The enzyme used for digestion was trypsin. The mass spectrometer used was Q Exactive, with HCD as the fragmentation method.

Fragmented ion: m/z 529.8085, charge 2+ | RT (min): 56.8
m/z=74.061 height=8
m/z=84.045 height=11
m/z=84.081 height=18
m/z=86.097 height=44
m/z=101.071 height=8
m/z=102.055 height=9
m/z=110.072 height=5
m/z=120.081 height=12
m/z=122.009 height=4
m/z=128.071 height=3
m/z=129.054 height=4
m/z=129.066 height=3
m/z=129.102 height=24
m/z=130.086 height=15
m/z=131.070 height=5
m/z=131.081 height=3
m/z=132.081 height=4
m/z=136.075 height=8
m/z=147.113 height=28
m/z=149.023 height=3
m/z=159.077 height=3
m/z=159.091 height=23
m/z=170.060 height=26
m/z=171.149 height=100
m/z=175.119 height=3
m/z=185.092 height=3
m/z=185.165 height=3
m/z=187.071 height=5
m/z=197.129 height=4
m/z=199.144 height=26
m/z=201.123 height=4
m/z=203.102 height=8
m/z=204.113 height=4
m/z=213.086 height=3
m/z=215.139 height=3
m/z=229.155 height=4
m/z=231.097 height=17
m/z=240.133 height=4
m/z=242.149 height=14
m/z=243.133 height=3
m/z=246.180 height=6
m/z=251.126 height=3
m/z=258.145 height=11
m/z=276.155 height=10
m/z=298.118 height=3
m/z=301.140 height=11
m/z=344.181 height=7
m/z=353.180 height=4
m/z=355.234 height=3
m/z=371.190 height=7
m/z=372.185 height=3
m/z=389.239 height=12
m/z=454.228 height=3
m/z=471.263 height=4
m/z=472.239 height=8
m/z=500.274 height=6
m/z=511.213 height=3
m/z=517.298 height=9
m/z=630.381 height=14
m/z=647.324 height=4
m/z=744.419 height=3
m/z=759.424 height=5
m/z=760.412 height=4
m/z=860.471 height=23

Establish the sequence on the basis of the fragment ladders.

With a charge of 2+, the precursor at m/z 529.8085 amounts to 1057.602 Da as a neutral molecule.

Here is the y series, read from the C-terminus and starting from water plus a proton (19.018):
y1 147.113: +128.095 = K
y2 276.155: +129.042 = E
y3 389.239: +113.084 = L/I
y4 517.298: +128.059 = Q
y5 630.381: +113.083 = L/I
y6 759.424: +129.043 = E
y7 860.471: +101.047 = T
Gap from the last y ion to MH+: 198.14 = a mass that would fit V + V

Putting the steps together: <gap 198.14>TELQLEK. This is not a full sequence. I and L are not distinguished.

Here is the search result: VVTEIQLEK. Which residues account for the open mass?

198.14 = VV (calculated 198.137)
Total: 1057.602 Da calculated, 1057.602 Da from the precursor.

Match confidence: high
Peak annotations: 74.061 (imm(T)), 84.045 (imm(E-H2O)), 84.081 (imm(K-NH3)), 86.097 (imm(L/I)), 101.071 (imm(Q)), 102.055 (imm(E)), 129.102 (y1-H2O), 130.086 (y1-NH3), 147.113 (y1), 171.149 (a2), 199.144 (b2), 201.123 (VT internal), 203.102 (TE-CO internal), 213.086 (TE-H2O internal), 215.139 (EI-CO internal), 231.097 (TE internal), 242.149 (IQ internal), 243.133 (EI internal), 258.145 (y2-H2O), 276.155 (y2), 344.181 (TEI internal), 353.180 (EIQ-H2O internal), 355.234 (IQL internal), 371.190 (EIQ internal), 389.239 (y3), 471.263 (y8-H2O^2+), 472.239 (TEIQ internal), 500.274 (y4-NH3), 517.298 (y4), 630.381 (y5), 759.424 (y6), 860.471 (y7)